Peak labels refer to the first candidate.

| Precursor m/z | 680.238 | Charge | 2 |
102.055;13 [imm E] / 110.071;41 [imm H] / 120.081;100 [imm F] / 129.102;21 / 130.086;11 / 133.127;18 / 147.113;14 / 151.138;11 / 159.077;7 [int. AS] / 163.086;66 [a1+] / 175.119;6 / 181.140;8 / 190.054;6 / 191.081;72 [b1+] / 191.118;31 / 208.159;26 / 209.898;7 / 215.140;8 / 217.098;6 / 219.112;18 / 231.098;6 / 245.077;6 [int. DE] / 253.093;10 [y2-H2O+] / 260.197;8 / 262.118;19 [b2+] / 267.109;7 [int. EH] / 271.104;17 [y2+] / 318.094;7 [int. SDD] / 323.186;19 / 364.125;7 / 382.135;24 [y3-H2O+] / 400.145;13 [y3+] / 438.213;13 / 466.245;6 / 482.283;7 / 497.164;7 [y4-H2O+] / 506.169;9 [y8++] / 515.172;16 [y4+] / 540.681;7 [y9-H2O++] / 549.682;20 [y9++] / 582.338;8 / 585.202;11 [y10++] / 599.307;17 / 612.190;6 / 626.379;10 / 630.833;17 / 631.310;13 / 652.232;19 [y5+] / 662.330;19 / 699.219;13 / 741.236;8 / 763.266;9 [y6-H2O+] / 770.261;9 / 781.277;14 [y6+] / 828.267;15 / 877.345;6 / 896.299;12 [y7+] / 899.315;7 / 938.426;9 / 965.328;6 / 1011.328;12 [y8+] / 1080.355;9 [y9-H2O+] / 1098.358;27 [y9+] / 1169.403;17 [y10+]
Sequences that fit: {"[+43.0058]-FASDDEHDEHD": 0.99}
Modified residues: carbamylation on the N-terminus
Elemental formula: C54H70N16O26
Calculated mass: 1358.4647 Da
Matched intensity: 58%
Source protein: Lupus La protein (SSB, P05455)
Order not shown by the fragments: H10-D11

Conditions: The sample under study is from Homo sapiens. The study maps site-specific nuclear protein phosphorylation in resting T lymphocytes and in T lymphocytes stimulated with IL-2 for five minutes. SILAC labelling mixes both states in every run, and phosphopeptides were enriched with TiO2. The experiment was done in three biological replicates, each fractionated into several runs. Sample conditions: material: T lymphocyte nuclei; extract: TiO2 phosphopeptide enrichment; silac mix: resting vs IL-2 stimulated 5 min. These are HCD spectra.